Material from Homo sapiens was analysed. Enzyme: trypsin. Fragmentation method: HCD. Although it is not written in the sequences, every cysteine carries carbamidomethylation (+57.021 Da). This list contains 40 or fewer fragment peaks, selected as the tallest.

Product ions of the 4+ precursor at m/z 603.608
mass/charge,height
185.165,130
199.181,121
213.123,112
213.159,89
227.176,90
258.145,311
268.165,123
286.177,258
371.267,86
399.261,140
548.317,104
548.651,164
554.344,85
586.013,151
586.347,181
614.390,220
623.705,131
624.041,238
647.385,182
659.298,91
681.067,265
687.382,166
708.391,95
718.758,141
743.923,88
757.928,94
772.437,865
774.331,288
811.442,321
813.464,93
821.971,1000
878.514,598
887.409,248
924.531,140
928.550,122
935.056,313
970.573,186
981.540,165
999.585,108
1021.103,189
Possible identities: {"SAVLTALIVGLGGRAVATNRGSSLK": 0.90}
Modified residues: none
Calculated monoisotopic mass: 2410.4020 Da
Matched intensity: 74%
Organism: Homo sapiens
Residues the ladder does not order: S1-V3, G12-N19, R20-K25
Interpreted peaks:
185.165	int(VL-28)
199.181	int(LI-28)
213.159	int(VL)
227.176	int(LI)
258.145	b3
268.165	int(LTA-18)
286.177	int(LTA)
399.261	int(LTAL)
548.317	y17(3+)
548.651	y17(3+)+i
586.013	y18(3+)
586.347	y18(3+)+i
623.705	y19(3+)
624.041	y19(3+)+i
647.385	y6
681.067	y21(3+)
687.382	y14(2+)
718.758	y22(3+)
743.923	y15(2+)
772.437	y16(2+)
813.464	y17-17(2+)
821.971	y17(2+)
878.514	y18(2+)
935.056	y19(2+)
970.573	y20(2+)
1021.103	y21(2+)